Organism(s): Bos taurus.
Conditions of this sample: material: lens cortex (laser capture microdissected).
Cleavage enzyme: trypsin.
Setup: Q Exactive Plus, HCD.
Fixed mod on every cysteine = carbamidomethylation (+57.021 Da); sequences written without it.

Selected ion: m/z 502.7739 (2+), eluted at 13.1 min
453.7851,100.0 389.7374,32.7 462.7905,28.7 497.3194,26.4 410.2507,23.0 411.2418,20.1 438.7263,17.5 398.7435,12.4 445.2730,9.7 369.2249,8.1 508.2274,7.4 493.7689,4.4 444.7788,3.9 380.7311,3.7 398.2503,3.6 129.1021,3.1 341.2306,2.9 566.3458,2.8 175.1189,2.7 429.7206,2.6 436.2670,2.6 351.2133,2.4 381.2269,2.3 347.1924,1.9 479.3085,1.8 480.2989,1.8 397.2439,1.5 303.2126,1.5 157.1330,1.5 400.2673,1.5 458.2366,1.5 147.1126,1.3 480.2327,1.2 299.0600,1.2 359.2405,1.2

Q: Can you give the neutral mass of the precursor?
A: Multiplying (m/z − 1.00728) by 2 gives a neutral mass of 1003.533 Da.

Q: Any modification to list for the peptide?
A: Yes - phosphorylation on S4.

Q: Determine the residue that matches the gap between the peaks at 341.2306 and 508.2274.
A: Measured gap 166.9968 versus residue mass 166.9984: a match to serine (S) with phosphorylation.

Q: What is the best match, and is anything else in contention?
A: LARS(ph)PPRK - very strong

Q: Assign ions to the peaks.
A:
ion	m/z
y1-H2O	129.1021
y1	147.1126
a2	157.1330
y2	303.2126
b3	341.2306
internal-PPR	351.2133
b7-H3PO4++	380.7311
y7-H3PO4++	397.2439
y3	400.2673
b4-H3PO4	410.2507
b7++	429.7206
p-H3PO4++	453.7851
y4-H2O	479.3085
a4	480.2327
p-H2O++	493.7689
y4	497.3194
b4	508.2274
y5-H3PO4	566.3458

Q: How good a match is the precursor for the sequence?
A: The calculated m/z is 502.7737, so the error is +0.4 ppm.

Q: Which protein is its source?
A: Filensin (BFSP1, Q06002), residues 698 to 705.